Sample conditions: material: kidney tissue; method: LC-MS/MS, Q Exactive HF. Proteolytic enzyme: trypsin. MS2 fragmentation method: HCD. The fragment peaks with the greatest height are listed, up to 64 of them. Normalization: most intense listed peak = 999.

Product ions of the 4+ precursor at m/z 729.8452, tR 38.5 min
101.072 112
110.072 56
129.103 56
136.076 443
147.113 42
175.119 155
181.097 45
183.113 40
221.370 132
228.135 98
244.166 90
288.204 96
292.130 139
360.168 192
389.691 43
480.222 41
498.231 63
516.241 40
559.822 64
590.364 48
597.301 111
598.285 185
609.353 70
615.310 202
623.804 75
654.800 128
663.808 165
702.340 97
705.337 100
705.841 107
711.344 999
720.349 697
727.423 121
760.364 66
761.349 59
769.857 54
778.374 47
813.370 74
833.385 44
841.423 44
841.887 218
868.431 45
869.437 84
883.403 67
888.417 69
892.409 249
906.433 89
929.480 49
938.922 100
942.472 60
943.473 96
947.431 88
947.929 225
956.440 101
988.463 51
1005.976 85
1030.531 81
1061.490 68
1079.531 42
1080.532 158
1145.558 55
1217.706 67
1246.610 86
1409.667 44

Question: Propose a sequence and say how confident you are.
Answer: QATTNVYQVQTGSEYTDTSN[Deamidated]HSSLKR
Confidence: 99%

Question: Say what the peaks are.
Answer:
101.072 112 a1
110.072 56 imm H
129.103 56 unassigned
136.076 443 imm Y
147.113 42 unassigned
175.119 155 y1
181.097 45 unassigned
183.113 40 unassigned
221.370 132 unassigned
228.135 98 QV internal
244.166 90 unassigned
288.204 96 unassigned
292.130 139 YQ internal
360.168 192 unassigned
389.691 43 unassigned
480.222 41 unassigned
498.231 63 b5-H2O
516.241 40 b5
559.822 64 unassigned
590.364 48 y5
597.301 111 b6-H2O
598.285 185 b6-NH3
609.353 70 unassigned
615.310 202 b6
623.804 75 y11^2
654.800 128 unassigned
663.808 165 unassigned
702.340 97 unassigned
705.337 100 y12^2
705.841 107 y12^2 isotope
711.344 999 unassigned
720.349 697 unassigned
727.423 121 y6
760.364 66 b7-H2O
761.349 59 b7-NH3
769.857 54 y13^2
778.374 47 b7
813.370 74 y14^2
833.385 44 unassigned
841.423 44 unassigned
841.887 218 y15^2
868.431 45 unassigned
869.437 84 unassigned
883.403 67 y16-H2O^2
888.417 69 b8-H2O
892.409 249 y16^2
906.433 89 b8
929.480 49 y8
938.922 100 unassigned
942.472 60 unassigned
943.473 96 unassigned
947.431 88 y17-H2O^2
947.929 225 y17-NH3^2
956.440 101 y17^2
988.463 51 unassigned
1005.976 85 y18^2
1030.531 81 y9
1061.490 68 y19-NH3^2
1079.531 42 unassigned
1080.532 158 unassigned
1145.558 55 y10
1217.706 67 unassigned
1246.610 86 y11
1409.667 44 y12

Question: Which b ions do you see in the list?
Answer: b5, b6, b7 and b8.

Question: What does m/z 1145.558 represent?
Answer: That's y10 at m/z 1145.558, in other words the last 10 residues (DTSNHSSLKR), charge 1+.

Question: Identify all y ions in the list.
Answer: y1, y5, y6, y8, y9, y10, y11, y12, y13, y14, y15, y16, y17 and y18.